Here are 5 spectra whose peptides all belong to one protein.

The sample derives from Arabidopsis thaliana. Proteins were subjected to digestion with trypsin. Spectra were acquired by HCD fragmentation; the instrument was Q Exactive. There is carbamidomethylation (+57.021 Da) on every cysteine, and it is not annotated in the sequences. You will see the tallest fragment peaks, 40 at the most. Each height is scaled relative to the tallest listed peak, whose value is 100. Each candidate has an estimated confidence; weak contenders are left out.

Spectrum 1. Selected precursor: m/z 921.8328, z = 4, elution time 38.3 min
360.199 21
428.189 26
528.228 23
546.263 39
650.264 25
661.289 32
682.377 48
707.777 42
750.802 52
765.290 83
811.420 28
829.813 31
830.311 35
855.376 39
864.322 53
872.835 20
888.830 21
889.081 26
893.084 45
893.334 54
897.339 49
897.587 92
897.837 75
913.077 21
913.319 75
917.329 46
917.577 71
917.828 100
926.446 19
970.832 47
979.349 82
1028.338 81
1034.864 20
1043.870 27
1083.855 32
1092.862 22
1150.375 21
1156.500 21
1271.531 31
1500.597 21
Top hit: LDKPEVEDDDDNDEDDS[+79.9663]EDDDEAEGHDGEAGGR
Conf.: near certain, 99%
Labelled peaks:
917.828 → parent-NH3++++ iso1
897.587 → parent-H3PO4++++ iso1
765.290 → y15++
979.349 → y19-H3PO4++
1028.338 → y19++
897.837 → parent-H3PO4++++ iso2
913.319 → y17++
917.577 → parent-NH3++++
864.322 → b15-NH3++
750.802 → b13++
897.339 → parent-H3PO4++++
682.377 → b6+
970.832 → y18++
917.329 → parent-H2O++++
707.777 → y14++
855.376 → y9+
546.263 → y6+
830.311 → y16++ iso1
661.289 → y7+
1083.855 → y20-H2O++
829.813 → y16++
1271.531 → b11+
811.420 → b7+
1043.870 → y20-H3PO4++
428.189 → y9++
650.264 → y13++
528.228 → y11++
1092.862 → y20++
1156.500 → b10+
1150.375 → y21++
1500.597 → b13+
360.199 → y4+
872.835 → b15++
926.446 → b8+

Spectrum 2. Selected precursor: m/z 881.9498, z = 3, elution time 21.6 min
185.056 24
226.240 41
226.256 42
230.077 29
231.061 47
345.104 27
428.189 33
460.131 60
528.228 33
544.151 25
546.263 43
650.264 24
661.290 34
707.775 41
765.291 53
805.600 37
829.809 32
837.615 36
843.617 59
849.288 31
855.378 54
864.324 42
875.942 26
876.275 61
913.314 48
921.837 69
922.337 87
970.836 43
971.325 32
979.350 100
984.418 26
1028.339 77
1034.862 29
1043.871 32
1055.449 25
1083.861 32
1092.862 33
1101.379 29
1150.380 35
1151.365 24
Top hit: DDNDEDDS[+79.9663]EDDDEAEGHDGEAGGR
Conf.: near certain, 99%
Labelled peaks:
979.350 → y19-H3PO4++
922.337 → y18-H3PO4++ iso1
1028.339 → y19++
921.837 → y18-H3PO4++
876.275 → parent-NH3+++
460.131 → b4+
855.378 → y9+
765.291 → y15++
913.314 → y17++
231.061 → b2+
546.263 → y6+
864.324 → y17-H3PO4++
707.775 → y14++
1150.380 → y21++
661.290 → y7+
428.189 → y9++
528.228 → y11++
1092.862 → y20++
1083.861 → y20-H2O++
829.809 → y16++
1043.871 → y20-H3PO4++
849.288 → parent-H3PO4+++
230.077 → DN internal
1101.379 → y21-H3PO4++
345.104 → b3+
984.418 → y10+
875.942 → parent-H2O+++
1055.449 → y11+
650.264 → y13++

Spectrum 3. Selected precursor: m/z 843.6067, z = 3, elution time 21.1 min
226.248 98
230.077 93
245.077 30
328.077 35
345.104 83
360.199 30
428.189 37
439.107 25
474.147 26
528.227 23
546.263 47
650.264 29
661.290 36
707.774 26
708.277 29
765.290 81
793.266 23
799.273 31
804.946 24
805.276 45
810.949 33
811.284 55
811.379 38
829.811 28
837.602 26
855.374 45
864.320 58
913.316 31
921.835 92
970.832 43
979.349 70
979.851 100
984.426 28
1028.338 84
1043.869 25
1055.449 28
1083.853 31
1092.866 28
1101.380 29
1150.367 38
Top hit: DNDEDDS[+79.9663]EDDDEAEGHDGEAGGR
Conf.: near certain, 99%
Labelled peaks:
979.851 → y19-H3PO4++ iso1
230.077 → b2+
921.835 → y18-H3PO4++
1028.338 → y19++
345.104 → b3+
765.290 → y15++
979.349 → y19-H3PO4++
864.320 → y17-H3PO4++
811.284 → parent-H3PO4+++ iso1
546.263 → y6+
855.374 → y9+
970.832 → y18++
1150.367 → y21++
428.189 → y9++
661.290 → y7+
328.077 → b3-NH3+
810.949 → parent-H3PO4+++
913.316 → y17++
1083.853 → y20-H2O++
245.077 → DE internal
360.199 → y4+
650.264 → y13++
708.277 → y14++ iso1
1101.380 → y21-H3PO4++
1092.866 → y20++
1055.449 → y11+
829.811 → y16++
837.602 → parent-H2O+++
474.147 → b4+
707.774 → y14++
1043.869 → y20-H3PO4++
528.227 → y11++

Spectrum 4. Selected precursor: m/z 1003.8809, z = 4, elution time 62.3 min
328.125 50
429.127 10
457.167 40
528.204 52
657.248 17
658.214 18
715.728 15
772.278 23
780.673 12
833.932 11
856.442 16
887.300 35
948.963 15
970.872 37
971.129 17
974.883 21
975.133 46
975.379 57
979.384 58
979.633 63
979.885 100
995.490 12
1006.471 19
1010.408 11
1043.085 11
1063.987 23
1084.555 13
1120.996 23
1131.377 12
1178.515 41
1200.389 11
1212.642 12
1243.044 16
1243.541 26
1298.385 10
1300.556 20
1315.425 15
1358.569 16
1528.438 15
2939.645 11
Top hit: LEEQKIDLDKPEVEDDDDNDEDDS[+79.9663]EDDDEAEGHD
Conf.: near certain, 99%
Labelled peaks:
979.885 → parent-H3PO4++++ iso2
979.633 → parent-H3PO4++++ iso1
979.384 → parent-H3PO4++++
528.204 → y5+
328.125 → y3+
1178.515 → b20++
457.167 → y4+
887.300 → y8+
1243.541 → b21++ iso1
1063.987 → b18++
1120.996 → b19++
772.278 → y7+
1300.556 → b22++
1006.471 → b17++
658.214 → y12-H3PO4++
657.248 → y6+
856.442 → b7+
1243.044 → b21++
1315.425 → y12-H3PO4+
948.963 → b16++
715.728 → y13-H3PO4++
1528.438 → y13+
1084.555 → b9+
1131.377 → y10+
1212.642 → b10+
1200.389 → y11-H3PO4+
833.932 → b14++
1298.385 → y11+

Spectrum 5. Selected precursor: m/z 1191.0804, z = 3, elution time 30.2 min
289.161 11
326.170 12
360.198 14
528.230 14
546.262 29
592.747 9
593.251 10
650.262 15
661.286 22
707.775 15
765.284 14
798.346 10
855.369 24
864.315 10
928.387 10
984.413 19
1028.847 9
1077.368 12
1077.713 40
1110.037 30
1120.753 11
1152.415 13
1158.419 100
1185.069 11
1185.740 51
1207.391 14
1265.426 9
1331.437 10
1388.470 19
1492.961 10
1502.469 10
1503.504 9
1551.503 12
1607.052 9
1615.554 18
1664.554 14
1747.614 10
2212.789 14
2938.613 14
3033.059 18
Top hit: DKPEVEDDDDNDEDDS[+79.9663]EDDDEAEGHDGEAGGR
Conf.: near certain, 99%
Labelled peaks:
1158.419 → parent-H3PO4+++
1110.037 → y30+++
546.262 → y6+
855.369 → y9+
661.286 → y7+
984.413 → y10+
1615.554 → y30-H3PO4++
707.775 → y14++
650.262 → y13++
528.230 → y11++
765.284 → y15++
1664.554 → y30++
1207.391 → y22++
360.198 → y4+
326.170 → PEV internal
1551.503 → y28++
1185.069 → parent-H2O+++
289.161 → y3+
928.387 → b8+
1492.961 → y27-H2O++
593.251 → y12++ iso1
864.315 → y17-H3PO4++
798.346 → y8+
592.747 → y12++

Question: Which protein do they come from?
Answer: Nascent polypeptide-associated complex subunit alpha-like protein 3 (At5g13850, Q6ICZ8).

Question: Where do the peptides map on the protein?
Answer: LEEQKIDLDKPEVEDDDDNDEDDSEDDDEAEGHD (13-46), LDKPEVEDDDDNDEDDSEDDDEAEGHDGEAGGR (20-52), DKPEVEDDDDNDEDDSEDDDEAEGHDGEAGGR (21-52), DDNDEDDSEDDDEAEGHDGEAGGR (29-52), DNDEDDSEDDDEAEGHDGEAGGR (30-52).

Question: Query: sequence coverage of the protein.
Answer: A total of 40 of 204 residues (20%).